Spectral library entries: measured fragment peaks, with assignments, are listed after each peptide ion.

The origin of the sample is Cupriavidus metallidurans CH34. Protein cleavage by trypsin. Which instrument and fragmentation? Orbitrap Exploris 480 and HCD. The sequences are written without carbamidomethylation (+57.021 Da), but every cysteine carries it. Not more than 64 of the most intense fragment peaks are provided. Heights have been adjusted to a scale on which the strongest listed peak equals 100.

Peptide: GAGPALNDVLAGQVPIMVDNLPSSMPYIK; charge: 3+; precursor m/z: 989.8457
211.144 48 int. PI
226.118 8 int. AGP
254.114 7 int. PSS-H2O
257.124 7 int. AGQ
260.197 17 y(2)
261.092 7
261.123 19 int. PY
272.124 7 int. PSS
310.214 10 int. VPI
329.144 12 int. NDV
342.185 20 int. PIM
354.176 8 b(5)
374.207 13 int. PYI
403.162 8 int. PSSM
411.226 8
441.253 7 int. VPIM
467.263 12 b(6)
468.253 7
486.258 8
520.312 74 y(4)
556.263 7
556.348 18
632.839 10
651.347 8 y(5)
656.393 17
670.321 13 int. PIMVDN
738.389 8 y(6)
753.380 9
755.406 8
776.367 12
778.383 12 b(9)-NH3
783.405 23
791.460 14
795.405 9 b(9)
796.385 10
825.425 9 y(7)
860.481 10
871.479 8
891.450 10 b(10)-NH3
908.475 11 b(10)
909.473 15
922.470 100 y(8)
931.533 10
980.512 8
1035.559 14 y(9)
1036.542 7 b(12)
1044.602 9
1062.542 9
1137.619 8
1149.584 16 y(10)
1151.580 8
1164.598 10 b(13)
1165.583 10
1166.576 14
1247.603 12 y(11)-NH3
1263.661 12 b(14)
1264.642 27 y(11)
1265.620 27
1363.665 10
1364.691 11
1382.801 47
1495.745 9
1704.873 16 y(15)
1706.856 7
Match probability: 99%